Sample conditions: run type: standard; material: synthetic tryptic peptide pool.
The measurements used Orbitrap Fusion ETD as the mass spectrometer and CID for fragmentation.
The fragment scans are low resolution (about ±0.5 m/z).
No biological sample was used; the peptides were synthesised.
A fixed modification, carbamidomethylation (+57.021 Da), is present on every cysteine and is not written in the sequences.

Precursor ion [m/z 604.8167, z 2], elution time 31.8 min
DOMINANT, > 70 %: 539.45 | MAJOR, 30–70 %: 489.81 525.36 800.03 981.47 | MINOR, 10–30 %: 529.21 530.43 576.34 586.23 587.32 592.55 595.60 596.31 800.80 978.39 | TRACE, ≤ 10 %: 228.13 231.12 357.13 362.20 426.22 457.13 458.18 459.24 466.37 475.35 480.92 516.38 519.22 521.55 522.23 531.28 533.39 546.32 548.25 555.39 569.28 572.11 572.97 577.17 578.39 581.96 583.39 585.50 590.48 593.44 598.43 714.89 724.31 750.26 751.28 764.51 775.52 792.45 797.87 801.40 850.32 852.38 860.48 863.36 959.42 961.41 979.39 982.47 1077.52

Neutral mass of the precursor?
1207.619 Da = 2 × (m/z − 1.00728).

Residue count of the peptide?
It has 10 residues.

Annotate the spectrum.
y2 +VL 231.12
y6 724.31
y7 +Q 852.38
y8 +E 981.47
y9++ +Q 555.39
b2 +VQ 228.13
b3 +E 357.13
b6 +QQH 750.26
b7 +L 863.36
b8 +D 978.39
b8++ 489.81
b9 +V 1077.52
b9++ 539.45
y5-H2O 578.39
y9-H2O++ 546.32
b8-NH3 961.41
a4 457.13
precursor-H2O++ 595.60
b8 13C 979.39
y8 13C 982.47

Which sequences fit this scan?
- VQEQQHLDVL: very strong

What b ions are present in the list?
b2, b3, b6, b7, b8 and b9.